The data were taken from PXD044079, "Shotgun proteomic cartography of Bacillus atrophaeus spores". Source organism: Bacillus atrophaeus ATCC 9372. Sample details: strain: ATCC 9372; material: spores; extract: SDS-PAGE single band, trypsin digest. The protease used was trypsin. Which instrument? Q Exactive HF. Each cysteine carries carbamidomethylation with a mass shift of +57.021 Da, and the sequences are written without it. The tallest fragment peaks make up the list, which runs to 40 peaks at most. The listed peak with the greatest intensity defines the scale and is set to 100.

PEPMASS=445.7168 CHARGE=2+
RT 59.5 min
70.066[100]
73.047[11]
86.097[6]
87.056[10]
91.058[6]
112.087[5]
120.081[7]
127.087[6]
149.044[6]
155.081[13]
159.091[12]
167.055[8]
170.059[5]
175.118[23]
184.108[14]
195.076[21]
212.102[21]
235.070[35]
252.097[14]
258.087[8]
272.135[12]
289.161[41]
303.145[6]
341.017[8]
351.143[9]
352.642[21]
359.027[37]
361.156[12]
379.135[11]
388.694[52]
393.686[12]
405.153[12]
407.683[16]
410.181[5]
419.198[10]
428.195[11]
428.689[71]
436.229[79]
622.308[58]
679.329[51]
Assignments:
y1: 175.118
y2: 289.161
y3: 436.229
y4: 622.308
y5: 679.329
y6(2+): 388.694
b2: 212.102
y2-NH3: 272.135
y3-NH3: 419.198
y4-NH3(2+): 303.145
b2-NH3: 195.076
b3-NH3: 252.097
a1: 87.056
a2: 184.108
internal PG-CO: 127.087
internal PG: 155.081
immonium P: 70.066
immonium R-NH3: 112.087
immonium F: 120.081
immonium W: 159.091
Top candidate: NPGWFNR - 99%
Mass error: -0.5 ppm
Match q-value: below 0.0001
Protein match: Transketolase (BATR1942_06975, A0ABM5LWU4)
Location: 52-58